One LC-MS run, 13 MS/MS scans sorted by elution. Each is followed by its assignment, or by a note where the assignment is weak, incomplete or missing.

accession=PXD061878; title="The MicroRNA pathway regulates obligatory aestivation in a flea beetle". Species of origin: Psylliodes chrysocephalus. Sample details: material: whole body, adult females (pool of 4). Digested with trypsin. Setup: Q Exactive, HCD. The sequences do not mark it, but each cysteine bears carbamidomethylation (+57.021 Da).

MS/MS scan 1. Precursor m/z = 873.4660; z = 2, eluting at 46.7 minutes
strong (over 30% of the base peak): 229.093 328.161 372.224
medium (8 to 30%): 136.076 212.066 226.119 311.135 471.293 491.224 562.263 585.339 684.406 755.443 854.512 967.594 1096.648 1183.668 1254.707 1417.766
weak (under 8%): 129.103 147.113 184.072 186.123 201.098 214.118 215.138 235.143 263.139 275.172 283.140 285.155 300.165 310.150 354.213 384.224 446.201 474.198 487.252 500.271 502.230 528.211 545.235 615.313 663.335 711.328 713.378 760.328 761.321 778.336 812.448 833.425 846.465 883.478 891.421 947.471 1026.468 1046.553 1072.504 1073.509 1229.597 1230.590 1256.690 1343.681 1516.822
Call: NNVYASELVAVNVPQK via the M+1 peak, confident
Modifications: none; Intensity explained: 83%; Source protein: acetyl-CoA C-acetyltransferase (PSYICH_LOCUS9328, A0A9P0CYT3); Protein positions: 210-225
Peak labels: y1 at 147.113, y2 at 275.172, y3 at 372.224, y4 at 471.293, y5 at 585.339, y6 at 684.406, y7 at 755.443, y8 at 854.512, y9 at 967.594, y11 at 1183.668, y12 at 1254.707, y13 at 1417.766, b2 at 229.093, b3 at 328.161, b4 at 491.224, b5 at 562.263, b7 at 778.336, b8 at 891.421, y1-H2O at 129.103, y3-H2O at 354.213, b2-NH3 at 212.066, b3-H2O at 310.150, b3-NH3 at 311.135, b4-NH3 at 474.198, b5-NH3 at 545.235, b7-H2O at 760.328, a2 at 201.098, a3 at 300.165, int. NV-CO at 186.123, int. NV at 214.118, int. PQ at 226.119, int. VY-CO at 235.143, int. VY at 263.139, int. AVN at 285.155, int. VAVN at 384.224, immonium Y at 136.076

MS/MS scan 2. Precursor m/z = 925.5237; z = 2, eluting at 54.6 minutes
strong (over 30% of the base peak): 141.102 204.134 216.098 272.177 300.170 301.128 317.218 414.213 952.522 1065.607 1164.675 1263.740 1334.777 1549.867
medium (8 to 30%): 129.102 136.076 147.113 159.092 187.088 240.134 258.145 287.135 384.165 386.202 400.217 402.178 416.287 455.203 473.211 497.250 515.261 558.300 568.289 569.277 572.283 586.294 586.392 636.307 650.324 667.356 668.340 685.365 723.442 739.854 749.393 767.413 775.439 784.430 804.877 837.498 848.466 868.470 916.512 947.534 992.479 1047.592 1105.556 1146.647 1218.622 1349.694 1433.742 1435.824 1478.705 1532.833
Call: IWNTAVVIDNHGIVLGK via the M+1 peak, confident
Modifications: none; Intensity explained: 76%; Source protein: CN hydrolase domain-containing protein (PSYICH_LOCUS4719, A0A9P0G8M2); Protein positions: 177-193
Peak labels: y1 at 147.113, y2 at 204.134, y3 at 317.218, y4 at 416.287, y6 at 586.392, y8 at 837.498, y9 at 952.522, y10 at 1065.607, y11 at 1164.675, y12 at 1263.740, y13 at 1334.777, y14 at 1435.824, y15 at 1549.867, y15 2+ at 775.439, y16 2+ at 868.470, b2 at 300.170, b3 at 414.213, b4 at 515.261, b5 at 586.294, b6 at 685.365, b7 at 784.430, b13 at 1433.742, b14 at 1532.833, y1-H2O at 129.102, y10-H2O at 1047.592, b4-H2O at 497.250, b5-H2O at 568.289, b5-NH3 at 569.277, b6-H2O at 667.356, b6-NH3 at 668.340, b7-NH3 at 767.413, a2 at 272.177, a5 at 558.300, precursor-NH3 2+ at 916.512, int. NT at 216.098, int. NTA at 287.135, int. WN at 301.128, int. WNT-H2O at 384.165, int. NTAV at 386.202, int. WNT at 402.178, int. WNTA at 473.211, immonium W at 159.092

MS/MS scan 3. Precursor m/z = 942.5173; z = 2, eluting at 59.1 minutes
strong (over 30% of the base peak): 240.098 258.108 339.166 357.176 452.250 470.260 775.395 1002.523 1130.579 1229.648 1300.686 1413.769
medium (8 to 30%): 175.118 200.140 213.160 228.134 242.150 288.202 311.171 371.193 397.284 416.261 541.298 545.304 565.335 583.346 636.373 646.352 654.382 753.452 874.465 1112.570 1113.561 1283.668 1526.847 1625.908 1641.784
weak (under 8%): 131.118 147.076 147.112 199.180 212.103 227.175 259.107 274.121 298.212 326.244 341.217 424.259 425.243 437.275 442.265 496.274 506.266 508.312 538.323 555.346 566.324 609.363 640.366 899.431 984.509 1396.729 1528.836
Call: EQVLLAVQQVETEQLR via the M+1 peak, confident
Modifications: none; Intensity explained: 87%; Source protein: Uncharacterized protein (PSYICH_LOCUS3710, A0A9P0CPN2); Protein positions: 61-76
Peak labels: y1 at 175.118, y2 at 288.202, y3 at 416.261, y4 at 545.304, y5 at 646.352, y6 at 775.395, y7 at 874.465, y8 at 1002.523, y9 at 1130.579, y10 at 1229.648, y11 at 1300.686, y12 at 1413.769, y13 at 1526.847, y14 at 1625.908, b2 at 258.108, b3 at 357.176, b4 at 470.260, b5 at 583.346, b6 at 654.382, b7 at 753.452, y8-H2O at 984.509, y9-H2O at 1112.570, y9-NH3 at 1113.561, y11-NH3 at 1283.668, b2-H2O at 240.098, b3-H2O at 339.166, b4-H2O at 452.250, b5-H2O at 565.335, b6-H2O at 636.373, a4 at 442.265, a5 at 555.346, int. LL-CO at 199.180, int. QV-CO at 200.140, int. VL at 213.160, int. LL at 227.175, int. QV at 228.134, int. QL at 242.150, int. LLA at 298.212, int. VLL at 326.244, int. QVL at 341.217, int. EQL at 371.193, int. VLLA at 397.284

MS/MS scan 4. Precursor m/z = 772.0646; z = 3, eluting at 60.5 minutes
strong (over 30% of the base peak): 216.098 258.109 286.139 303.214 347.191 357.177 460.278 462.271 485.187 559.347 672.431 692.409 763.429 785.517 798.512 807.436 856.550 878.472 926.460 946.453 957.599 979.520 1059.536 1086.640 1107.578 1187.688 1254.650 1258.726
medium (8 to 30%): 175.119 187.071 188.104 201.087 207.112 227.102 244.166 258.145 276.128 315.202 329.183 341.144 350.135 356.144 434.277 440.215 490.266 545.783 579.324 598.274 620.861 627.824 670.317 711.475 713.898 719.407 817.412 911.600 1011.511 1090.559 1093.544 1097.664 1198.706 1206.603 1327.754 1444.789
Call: KYGLPEEEIFQTADLFEKR via the M+1 peak, confident
Modifications: none; Intensity explained: 41%; Source protein: Calponin-homology (CH) domain-containing protein (PSYICH_LOCUS6428, A0A9P0CT23); Protein positions: 76-94
Peak labels: y1 at 175.119, y2 at 303.214, y4 at 579.324, y5 at 692.409, y6 at 807.436, y7 at 878.472, y8 at 979.520, y8 2+ at 490.266, y9 at 1107.578, y10 at 1254.650, y10 2+ at 627.824, y15 2+ at 926.460, y17 2+ at 1011.511, b4 at 462.271, b7 at 817.412, b8 at 946.453, b9 at 1059.536, b10 at 1206.603, y9-NH3 at 1090.559, y9-NH3 2+ at 545.783, a4 at 434.277, int. PEE at 356.144, int. PEEE at 485.187, int. PEEEI at 598.274

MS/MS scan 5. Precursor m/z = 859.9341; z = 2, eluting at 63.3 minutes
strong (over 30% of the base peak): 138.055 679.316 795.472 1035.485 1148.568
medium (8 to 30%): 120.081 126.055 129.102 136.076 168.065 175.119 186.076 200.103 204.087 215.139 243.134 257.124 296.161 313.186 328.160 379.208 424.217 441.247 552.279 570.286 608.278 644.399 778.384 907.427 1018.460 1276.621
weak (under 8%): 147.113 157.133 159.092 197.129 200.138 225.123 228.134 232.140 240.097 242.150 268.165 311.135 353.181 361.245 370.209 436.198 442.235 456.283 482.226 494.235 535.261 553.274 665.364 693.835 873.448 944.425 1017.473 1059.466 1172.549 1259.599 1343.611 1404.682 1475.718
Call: ELAQQIQEVANDFGR via the M+1 peak, confident
Modifications: none; Intensity explained: 57%; Source protein: RNA helicase (PSYICH_LOCUS13022, A0A9P0GH16); Protein positions: 219-233
Peak labels: y1 at 175.119, y2 at 232.140, y3 at 379.208, y4 at 494.235, y5 at 608.278, y6 at 679.316, y7 at 778.384, y8 at 907.427, y9 at 1035.485, y10 at 1148.568, y11 at 1276.621, y12 at 1404.682, y13 at 1475.718, b2 at 243.134, b5 at 570.286, y9-H2O at 1017.473, y9-NH3 at 1018.460, y11-NH3 at 1259.599, y12-H2O 2+ at 693.835, b2-H2O at 225.123, b3-H2O at 296.161, b4-H2O at 424.217, b5-H2O at 552.279, b6-H2O at 665.364, a2 at 215.139, int. AQ at 200.103, int. QI at 242.150, int. QQ at 257.124, int. LAQ at 313.186, int. AQQ at 328.160, int. QQI at 370.209, int. LAQQ at 441.247, immonium F at 120.081

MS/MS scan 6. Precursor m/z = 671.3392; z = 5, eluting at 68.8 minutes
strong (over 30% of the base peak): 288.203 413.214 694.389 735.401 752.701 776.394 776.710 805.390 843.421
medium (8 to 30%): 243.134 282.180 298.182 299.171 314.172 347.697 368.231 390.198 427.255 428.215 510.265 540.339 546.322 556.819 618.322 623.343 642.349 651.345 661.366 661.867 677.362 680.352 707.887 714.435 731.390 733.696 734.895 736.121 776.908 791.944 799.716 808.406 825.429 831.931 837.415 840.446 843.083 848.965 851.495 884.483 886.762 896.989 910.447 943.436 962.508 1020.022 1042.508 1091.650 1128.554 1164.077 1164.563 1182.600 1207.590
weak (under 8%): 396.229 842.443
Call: NIANPIAMLSAGCDMLQHLGHQQHANLIQR via the M+1 peak, confident
Modifications: only the fixed ones; Intensity explained: 49%; Source protein: Isopropylmalate dehydrogenase-like domain-containing protein (PSYICH_LOCUS4458, A0A9P0CR28); Protein positions: 317-346
Peak labels: y7 at 851.495, y11 2+ at 651.345, y12 2+ at 707.887, y14 2+ at 840.446, y15 2+ at 896.989, y16 2+ at 962.508, y17 2+ at 1020.022, y17 3+ at 680.352, y18 3+ at 733.696, y19 2+ at 1128.554, y19 3+ at 752.701, y20 2+ at 1164.077, y21 2+ at 1207.590, y21 3+ at 805.390, y22 3+ at 843.083, y23 3+ at 886.762, y24 3+ at 910.447, b3 at 299.171, b4 at 413.214, b5 at 510.265, b7 at 694.389, b8 at 825.429, y14-NH3 2+ at 831.931, b7-NH3 at 677.362, b8-NH3 at 808.406, int. PIA at 282.180, y22 3+ iso1 at 843.421

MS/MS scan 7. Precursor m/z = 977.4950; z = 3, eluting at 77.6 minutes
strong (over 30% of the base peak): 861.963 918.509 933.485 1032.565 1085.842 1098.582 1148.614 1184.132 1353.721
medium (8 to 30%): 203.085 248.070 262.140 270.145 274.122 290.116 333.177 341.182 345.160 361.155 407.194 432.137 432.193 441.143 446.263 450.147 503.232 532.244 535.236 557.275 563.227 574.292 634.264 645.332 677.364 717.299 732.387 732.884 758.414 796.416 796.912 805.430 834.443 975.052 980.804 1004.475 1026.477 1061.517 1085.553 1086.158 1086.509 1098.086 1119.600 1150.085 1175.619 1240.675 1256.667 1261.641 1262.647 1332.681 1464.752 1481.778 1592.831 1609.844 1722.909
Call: MASCLATMDILLQQPHSVVASMVLADK via the M+1 peak, confident
Modifications: only the fixed ones; Intensity explained: 74%; Source protein: Fatty acid synthase (PSYICH_LOCUS15116, A0A9P0DBQ1); Protein positions: 1978-2004
Peak labels: y2 at 262.140, y3 at 333.177, y4 at 446.263, y8 at 834.443, y10 at 1032.565, y11 at 1119.600, y12 at 1256.667, y13 at 1353.721, y13 2+ at 677.364, y14 at 1481.778, y15 at 1609.844, y15 2+ at 805.430, y16 at 1722.909, y16 2+ at 861.963, y17 2+ at 918.509, y18 2+ at 975.052, y20 2+ at 1098.086, y21 2+ at 1148.614, y22 2+ at 1184.132, y23 2+ at 1240.675, y26 3+ at 933.485, b2 at 203.085, b3 at 290.116, b4 at 450.147, b5 at 563.227, b6 at 634.264, y14-NH3 at 1464.752, y14-H2O 2+ at 732.387, y14-NH3 2+ at 732.884, y15-NH3 at 1592.831, y15-H2O 2+ at 796.416, y15-NH3 2+ at 796.912, y22-NH3 2+ at 1175.619, b4-H2O at 432.137, b7-H2O at 717.299, a5 at 535.236, int. SC at 248.070, int. CL at 274.122, int. CLA at 345.160, int. SCL at 361.155, int. ASCL at 432.193, y20 2+ iso1 at 1098.582

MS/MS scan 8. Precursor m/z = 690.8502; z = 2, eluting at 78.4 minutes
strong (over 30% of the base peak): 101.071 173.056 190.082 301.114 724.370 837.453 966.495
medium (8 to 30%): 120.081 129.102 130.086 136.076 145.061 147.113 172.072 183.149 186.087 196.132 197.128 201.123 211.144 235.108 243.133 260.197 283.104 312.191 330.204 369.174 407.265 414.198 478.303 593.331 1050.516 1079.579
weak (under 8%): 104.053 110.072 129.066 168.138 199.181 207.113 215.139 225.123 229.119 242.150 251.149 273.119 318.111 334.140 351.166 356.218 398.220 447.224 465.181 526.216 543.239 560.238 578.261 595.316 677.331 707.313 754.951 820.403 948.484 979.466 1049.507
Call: DGQLEIMDAFLK via the M+1 peak, confident
Modifications: none; Intensity explained: 68%; Source protein: MYND-type domain-containing protein (PSYICH_LOCUS2665, A0A9P0CNN4); Protein positions: 267-278
Peak labels: y1 at 147.113, y2 at 260.197, y3 at 407.265, y4 at 478.303, y5 at 593.331, y6 at 724.370, y7 at 837.453, y8 at 966.495, y9 at 1079.579, b2 at 173.056, b3 at 301.114, b4 at 414.198, b5 at 543.239, y1-H2O at 129.102, y1-NH3 at 130.086, y8-H2O at 948.484, y10-H2O 2+ at 595.316, b3-H2O at 283.104, b5-NH3 at 526.216, a2 at 145.061, a3 at 273.119, int. GQ at 186.087, int. LE-CO at 215.139, int. LE-H2O at 225.123, int. QL at 242.150, int. LE at 243.133, int. MDA at 318.111, int. DAF at 334.140, int. LEI at 356.218, int. DAFL at 447.224, int. MDAF at 465.181, immonium Q at 101.071, immonium M at 104.053, immonium F at 120.081

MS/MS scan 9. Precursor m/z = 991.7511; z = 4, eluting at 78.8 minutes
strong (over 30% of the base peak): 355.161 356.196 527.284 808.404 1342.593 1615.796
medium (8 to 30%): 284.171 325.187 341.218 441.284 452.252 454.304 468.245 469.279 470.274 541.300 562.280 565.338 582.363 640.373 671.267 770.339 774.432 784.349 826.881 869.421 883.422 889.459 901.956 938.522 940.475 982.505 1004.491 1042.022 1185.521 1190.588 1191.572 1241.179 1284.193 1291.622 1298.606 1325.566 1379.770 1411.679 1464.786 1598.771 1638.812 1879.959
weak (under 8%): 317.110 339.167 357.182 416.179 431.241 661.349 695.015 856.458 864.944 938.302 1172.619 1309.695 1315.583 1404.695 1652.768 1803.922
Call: LQNLILPDHTYGVVSGGDPQEIPNLTWDDLVMFHK via the M+2 peak, confident
Modifications: none; Intensity explained: 60%; Source protein: Presequence protease, mitochondrial (PSYICH_LOCUS6277, A0A9P0CNM9); Protein positions: 223-257
Peak labels: y2 at 284.171, y3 at 431.241, y4 at 562.280, y5 at 661.349, y6 at 774.432, y7 at 889.459, y8 at 1004.491, y9 at 1190.588, y10 at 1291.622, y11 at 1404.695, y13 at 1615.796, y13 2+ at 808.404, y14 2+ at 864.944, y17 2+ at 1042.022, y17 3+ at 695.015, y32 2+ at 1803.922, b3 at 356.196, b4 at 469.279, b5 at 582.363, b13 at 1464.786, b18 at 1879.959, b18 2+ at 940.475, y13-NH3 at 1598.771, y21-NH3 2+ at 1191.572, b3-NH3 at 339.167, b4-NH3 at 452.252, b5-NH3 at 565.338, a4 at 441.284, int. SGGD at 317.110, int. IPN at 325.187, int. NLI at 341.218, int. PQE at 355.161, int. MFH at 416.179, int. NLIL at 454.304, int. PQEI at 468.245

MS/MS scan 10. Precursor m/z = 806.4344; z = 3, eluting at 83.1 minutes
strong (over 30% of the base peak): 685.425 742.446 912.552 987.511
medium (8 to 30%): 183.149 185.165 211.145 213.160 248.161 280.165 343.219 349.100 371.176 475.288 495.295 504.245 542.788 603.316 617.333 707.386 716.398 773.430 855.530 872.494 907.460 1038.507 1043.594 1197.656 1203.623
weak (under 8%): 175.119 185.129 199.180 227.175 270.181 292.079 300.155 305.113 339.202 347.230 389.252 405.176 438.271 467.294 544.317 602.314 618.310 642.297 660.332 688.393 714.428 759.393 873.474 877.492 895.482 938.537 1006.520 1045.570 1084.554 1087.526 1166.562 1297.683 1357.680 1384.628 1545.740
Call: IVGFAEVGVDP[+15.9949]LCMGIGPIGAVTK via the M+1 peak, leaning; or IVGFAEVGVDPLCM[+15.9949]GIGPIGAVTK via the M+1 peak, doubtful
Positional isomers that this scan does not fully resolve.
Source protein: Acetyl-CoA acetyltransferase (PSYICH_LOCUS11984, A0A9P0D4J6); Protein positions: 272-295
Peak labels for the first candidate: y2 at 248.161, y3 at 347.230, y5 at 475.288, y7 at 685.425, y7 2+ at 343.219, y8 at 742.446, y9 at 855.530, y10 at 912.552, y11 at 1043.594, y12 at 1203.623, y12 2+ at 602.314, b2 at 213.160, b3 at 270.181, b6 at 617.333, b7 at 716.398, b9 at 872.494, b10 at 987.511, a2 at 185.165, int. PI-CO at 183.149, int. PI at 211.145, int. CM at 292.079, int. AEV at 300.155, int. PIGA at 339.202, int. CMG at 349.100, int. GFAE at 405.176, int. PIGAV at 438.271

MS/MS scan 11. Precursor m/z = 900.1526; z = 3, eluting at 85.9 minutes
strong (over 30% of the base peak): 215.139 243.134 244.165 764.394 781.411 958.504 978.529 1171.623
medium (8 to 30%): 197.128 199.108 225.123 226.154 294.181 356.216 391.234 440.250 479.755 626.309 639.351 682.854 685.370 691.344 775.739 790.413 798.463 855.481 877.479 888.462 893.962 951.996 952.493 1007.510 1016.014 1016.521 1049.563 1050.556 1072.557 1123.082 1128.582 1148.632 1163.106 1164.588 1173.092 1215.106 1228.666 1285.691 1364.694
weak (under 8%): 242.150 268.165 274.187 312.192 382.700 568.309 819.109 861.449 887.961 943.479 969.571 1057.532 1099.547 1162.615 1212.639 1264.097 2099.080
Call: EIIPTIQQFLNDHGLPEITFFPK via the M+1 peak, confident
Modifications: none; Intensity explained: 62%; Source protein: CHK kinase-like domain-containing protein (PSYICH_LOCUS6774, A0A9P0GAV4); Protein positions: 89-111
Peak labels: y2 at 244.165, y3 at 391.234, y5 at 639.351, y8 at 978.529, y10 at 1148.632, y11 at 1285.691, y15 2+ at 887.961, y16 2+ at 951.996, y17 2+ at 1016.014, y18 2+ at 1072.557, y19 2+ at 1123.082, y20 2+ at 1171.623, y20 3+ at 781.411, y21 3+ at 819.109, b2 at 243.134, b3 at 356.216, y2-H2O at 226.154, y16-NH3 2+ at 943.479, y17-NH3 2+ at 1007.510, y20-H2O 2+ at 1162.615, y20-NH3 2+ at 1163.106, b2-H2O at 225.123, a2 at 215.139, int. PT at 199.108, int. IQ at 242.150, int. GLP at 268.165, int. IPT-H2O at 294.181, int. IPT at 312.192, int. PTIQ at 440.250, int. PTIQQ at 568.309, y15 2+ iso1 at 888.462, y16 2+ iso1 at 952.493, y17 2+ iso1 at 1016.521

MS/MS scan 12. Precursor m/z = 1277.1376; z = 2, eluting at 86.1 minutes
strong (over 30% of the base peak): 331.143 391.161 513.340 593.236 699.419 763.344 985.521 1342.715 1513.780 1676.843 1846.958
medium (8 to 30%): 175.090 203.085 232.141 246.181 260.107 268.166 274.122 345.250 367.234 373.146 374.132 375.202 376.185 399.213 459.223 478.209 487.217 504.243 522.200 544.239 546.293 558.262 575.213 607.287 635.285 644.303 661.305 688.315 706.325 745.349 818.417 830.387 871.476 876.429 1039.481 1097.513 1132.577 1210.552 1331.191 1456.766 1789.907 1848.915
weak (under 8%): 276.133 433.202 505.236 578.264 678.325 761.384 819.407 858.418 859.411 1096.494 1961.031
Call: AMQFDIGIYGNPLFNGDWPAVVK via the M+1 peak, confident
Modifications: none; Intensity explained: 79%
Peak labels: y2 at 246.181, y3 at 345.250, y5 at 513.340, y6 at 699.419, y8 at 871.476, y9 at 985.521, y10 at 1132.577, y12 at 1342.715, y13 at 1456.766, y14 at 1513.780, y15 at 1676.843, y16 at 1789.907, y17 at 1846.958, b2 at 203.085, b3 at 331.143, b4 at 478.209, b5 at 593.236, b6 at 706.325, b7 at 763.344, b8 at 876.429, b9 at 1039.481, b11 at 1210.552, b6-H2O at 688.315, b8-H2O at 858.418, b8-NH3 at 859.411, a2 at 175.090, a6 at 678.325, int. MQ at 260.107, int. PAV at 268.166, int. QF at 276.133, int. PAVV at 367.234, int. LFN at 375.202, int. FDI at 376.185, int. QFD at 391.161, int. QFDI at 504.243, int. MQFD at 522.200, int. PLFNGD at 644.303

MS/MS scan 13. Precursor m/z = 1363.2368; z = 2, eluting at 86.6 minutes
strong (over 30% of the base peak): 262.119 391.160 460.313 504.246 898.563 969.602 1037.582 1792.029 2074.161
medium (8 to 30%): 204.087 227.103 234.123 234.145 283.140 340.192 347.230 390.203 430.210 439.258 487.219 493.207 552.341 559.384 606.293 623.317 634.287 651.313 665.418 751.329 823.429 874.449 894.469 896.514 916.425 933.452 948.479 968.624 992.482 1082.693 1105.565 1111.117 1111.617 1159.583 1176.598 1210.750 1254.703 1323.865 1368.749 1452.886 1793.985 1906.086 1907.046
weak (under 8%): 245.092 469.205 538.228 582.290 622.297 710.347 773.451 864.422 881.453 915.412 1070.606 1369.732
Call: NFELFPANPNQELQLAPELVLISK via the M+1 peak, confident
Modifications: none; Intensity explained: 75%; Source protein: Cytochrome P450 (PSYICH_LOCUS8991, A0A9P0CV97); Protein positions: 464-487
Peak labels: y2 at 234.145, y3 at 347.230, y4 at 460.313, y5 at 559.384, y8 at 898.563, y9 at 969.602, y10 at 1082.693, y11 at 1210.750, y13 at 1452.886, y16 at 1792.029, y16 2+ at 896.514, y17 at 1906.086, y19 at 2074.161, y19 2+ at 1037.582, y20 2+ at 1111.117, b2 at 262.119, b3 at 391.160, b4 at 504.246, b5 at 651.313, b8 at 933.452, b2-NH3 at 245.092, b4-NH3 at 487.219, b5-NH3 at 634.287, b8-NH3 at 916.425, a2 at 234.123, a5 at 623.317, int. PE at 227.103, int. PAN at 283.140, int. FEL at 390.203, int. FPAN at 430.210, int. PELV at 439.258, int. PNQE at 469.205, int. PELVL at 552.341, int. PNQEL at 582.290, int. PANPNQ at 622.297, int. PNQELQ at 710.347, y20 2+ iso1 at 1111.617